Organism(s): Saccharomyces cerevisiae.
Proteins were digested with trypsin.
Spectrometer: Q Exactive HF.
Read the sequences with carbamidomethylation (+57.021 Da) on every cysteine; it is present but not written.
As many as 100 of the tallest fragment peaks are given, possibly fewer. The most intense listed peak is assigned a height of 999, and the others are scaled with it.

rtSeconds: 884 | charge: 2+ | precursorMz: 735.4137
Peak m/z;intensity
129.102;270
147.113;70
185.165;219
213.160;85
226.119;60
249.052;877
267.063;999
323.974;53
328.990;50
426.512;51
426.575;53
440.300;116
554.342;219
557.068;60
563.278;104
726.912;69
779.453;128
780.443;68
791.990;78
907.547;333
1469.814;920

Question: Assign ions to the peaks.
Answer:
* 147.11 = y1
* 563.28 = y5
* 213.16 = b2
* 440.30 = b4
* 554.34 = b5
* 779.45 = b7
* 907.55 = b8
* 129.10 = y1-H2O
* 185.17 = a2
* 1469.81 = prec

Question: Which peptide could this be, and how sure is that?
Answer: VIARNPQKTNNSK [almost certain]

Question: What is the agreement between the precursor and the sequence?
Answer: Theoretical m/z = 735.4128, thus error = +1.2 ppm.

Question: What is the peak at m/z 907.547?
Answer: Peak m/z 907.547 -> b8: the first 8 residues (VIARNPQK), charge 1+.

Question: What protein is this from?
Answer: Transposon Ty1-DR6 Gag polyprotein (TY1A-DR6, P0CX70), residues 382 to 394 (other genes whose proteins hold it: 45).